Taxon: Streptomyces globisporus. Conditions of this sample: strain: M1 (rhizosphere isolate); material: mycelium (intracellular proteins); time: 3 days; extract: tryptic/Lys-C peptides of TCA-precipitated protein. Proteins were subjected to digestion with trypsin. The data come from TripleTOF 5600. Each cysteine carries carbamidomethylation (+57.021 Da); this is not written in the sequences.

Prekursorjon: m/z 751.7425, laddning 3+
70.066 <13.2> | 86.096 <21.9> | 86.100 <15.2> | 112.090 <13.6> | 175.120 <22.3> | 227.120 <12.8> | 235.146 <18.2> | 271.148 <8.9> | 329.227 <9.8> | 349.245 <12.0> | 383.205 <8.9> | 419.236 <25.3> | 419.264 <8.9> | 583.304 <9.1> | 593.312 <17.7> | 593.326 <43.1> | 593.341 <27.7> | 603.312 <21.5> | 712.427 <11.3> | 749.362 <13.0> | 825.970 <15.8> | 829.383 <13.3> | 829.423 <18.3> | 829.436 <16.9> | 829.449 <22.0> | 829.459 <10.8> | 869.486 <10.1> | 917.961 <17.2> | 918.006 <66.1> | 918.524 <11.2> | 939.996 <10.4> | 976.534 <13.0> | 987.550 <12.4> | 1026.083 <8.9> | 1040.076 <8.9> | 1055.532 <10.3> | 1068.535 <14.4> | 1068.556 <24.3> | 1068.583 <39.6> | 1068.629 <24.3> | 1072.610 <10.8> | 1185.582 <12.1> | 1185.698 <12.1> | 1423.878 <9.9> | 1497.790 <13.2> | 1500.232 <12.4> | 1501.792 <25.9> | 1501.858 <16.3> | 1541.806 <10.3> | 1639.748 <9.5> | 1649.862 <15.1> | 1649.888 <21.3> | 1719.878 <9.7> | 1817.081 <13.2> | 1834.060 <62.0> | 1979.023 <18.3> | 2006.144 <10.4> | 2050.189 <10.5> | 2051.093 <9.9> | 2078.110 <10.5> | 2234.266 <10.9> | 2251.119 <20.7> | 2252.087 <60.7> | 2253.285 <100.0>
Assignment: YVRPPVLAGDISRPEPMTVR (confidence 0.90)
Elemental formula: C100H165N29O28S
Bond coverage: 7 of 19
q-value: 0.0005
From protein: 5-methyltetrahydropteroyltriglutamate--homocysteine methyltransferase (metE, A0ABN8VG45)
Species: Streptomyces globisporus
Ions assigned: 70.066 imm P, 86.096 imm L/I, 175.120 y1, 235.146 a2, 383.205 internal RPE, 419.236 b3, 593.326 y10++, 712.427 b6, 829.423 y7, 869.486 y16++, 918.006 y17++, 939.996 b17++, 987.550 y18-NH3++, 1040.076 b19++, 1055.532 y9-NH3, 1068.583 b10, 1541.806 y14